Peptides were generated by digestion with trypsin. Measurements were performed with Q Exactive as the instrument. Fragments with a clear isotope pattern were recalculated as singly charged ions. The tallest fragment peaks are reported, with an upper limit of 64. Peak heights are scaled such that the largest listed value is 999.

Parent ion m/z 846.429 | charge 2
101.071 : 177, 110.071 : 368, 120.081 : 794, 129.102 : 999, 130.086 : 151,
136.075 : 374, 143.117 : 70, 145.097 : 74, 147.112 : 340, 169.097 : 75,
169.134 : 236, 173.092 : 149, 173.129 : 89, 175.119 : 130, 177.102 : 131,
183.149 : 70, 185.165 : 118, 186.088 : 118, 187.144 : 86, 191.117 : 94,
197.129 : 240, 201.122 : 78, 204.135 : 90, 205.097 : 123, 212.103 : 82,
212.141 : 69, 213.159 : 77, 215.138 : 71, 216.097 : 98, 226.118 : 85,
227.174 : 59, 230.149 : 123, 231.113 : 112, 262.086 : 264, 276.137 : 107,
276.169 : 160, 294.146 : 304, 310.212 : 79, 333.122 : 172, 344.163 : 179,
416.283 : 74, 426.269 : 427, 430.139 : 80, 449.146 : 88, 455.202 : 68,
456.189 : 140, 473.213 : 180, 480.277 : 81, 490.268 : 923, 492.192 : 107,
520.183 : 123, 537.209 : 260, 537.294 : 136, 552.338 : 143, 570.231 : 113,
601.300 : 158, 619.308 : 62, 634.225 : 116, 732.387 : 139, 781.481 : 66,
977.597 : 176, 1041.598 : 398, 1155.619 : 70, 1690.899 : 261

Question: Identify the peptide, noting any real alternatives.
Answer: GFM(ox)NANPVLLEPVM(ox)K (prob. 0.99)

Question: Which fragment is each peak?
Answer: 120.081 (imm(F)), 129.102 (y1-H2O), 130.086 (y1-NH3), 147.112 (y1), 177.102 (a2), 205.097 (b2), 230.149 (y2-CH4SO), 276.137 (y2-H2O), 294.146 (y2), 310.212 (internal PVL), 333.122 (internal M(ox)NA), 344.163 (internal PVM(ox)), 426.269 (y4-CH4SO), 449.146 (b4-NH3), 473.213 (b5-CH4SO), 490.268 (y4), 520.183 (b5-NH3), 537.209 (b5), 552.338 (internal PVLLE), 601.300 (y5-H2O), 619.308 (y5), 634.225 (b6-NH3), 732.387 (y6), 781.481 (y7-CH4SO), 977.597 (y9-CH4SO), 1041.598 (y9)